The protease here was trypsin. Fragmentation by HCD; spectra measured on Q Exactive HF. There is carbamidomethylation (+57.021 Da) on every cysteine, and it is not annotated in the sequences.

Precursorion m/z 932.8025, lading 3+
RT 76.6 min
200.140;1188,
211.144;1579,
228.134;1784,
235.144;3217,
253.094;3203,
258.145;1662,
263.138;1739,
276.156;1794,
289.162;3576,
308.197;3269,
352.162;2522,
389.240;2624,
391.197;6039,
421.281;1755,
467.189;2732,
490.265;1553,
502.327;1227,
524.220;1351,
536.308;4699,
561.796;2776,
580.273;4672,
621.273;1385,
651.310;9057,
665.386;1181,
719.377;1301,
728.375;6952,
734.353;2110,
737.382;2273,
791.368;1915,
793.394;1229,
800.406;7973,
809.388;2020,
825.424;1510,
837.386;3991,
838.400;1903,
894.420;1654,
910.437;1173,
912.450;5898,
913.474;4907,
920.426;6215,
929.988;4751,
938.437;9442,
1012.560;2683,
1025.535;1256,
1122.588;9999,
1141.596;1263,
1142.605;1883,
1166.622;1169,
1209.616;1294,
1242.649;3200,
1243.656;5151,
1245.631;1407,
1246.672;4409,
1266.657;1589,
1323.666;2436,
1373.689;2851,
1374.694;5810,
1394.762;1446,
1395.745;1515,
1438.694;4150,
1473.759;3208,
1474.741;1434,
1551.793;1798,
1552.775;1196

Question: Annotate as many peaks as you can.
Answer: 211.144: internal PL, 253.094: b2, 258.145: y2-H2O, 276.156: y2, 308.197: internal PPL, 352.162: b3, 389.240: y3, 421.281: internal PPLI, 467.189: b4, 502.327: y4, 524.220: internal ISCY, 536.308: internal PPLID, 561.796: y9 2+, 580.273: b5, 621.273: internal PISCY, 651.310: b6, 665.386: y5, 728.375: b13-H2O 2+, 734.353: internal PISCYI, 737.382: b13 2+, 825.424: y6, 837.386: b7, 910.437: a8, 912.450: y7, 920.426: b8-H2O, 929.988: y17 2+, 938.437: b8, 1025.535: y8, 1122.588: y9, 1209.616: y10, 1245.631: b11, 1266.657: y11, 1323.666: y12, 1438.694: y13, 1551.793: y14

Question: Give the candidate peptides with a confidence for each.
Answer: DHVDLAWTPPLIDGGSPISCYIIEK, confident, 99%
Apparently also in the isolation window: YVQVMTEVLPWLDNR (2+, m/z 931.98): 263.138: b2, 289.162: y2, 391.197: b3, 490.265: b4, 800.406: y6, 1012.560: y8, 1141.596: y9, 1242.649: y10, 1373.689: y11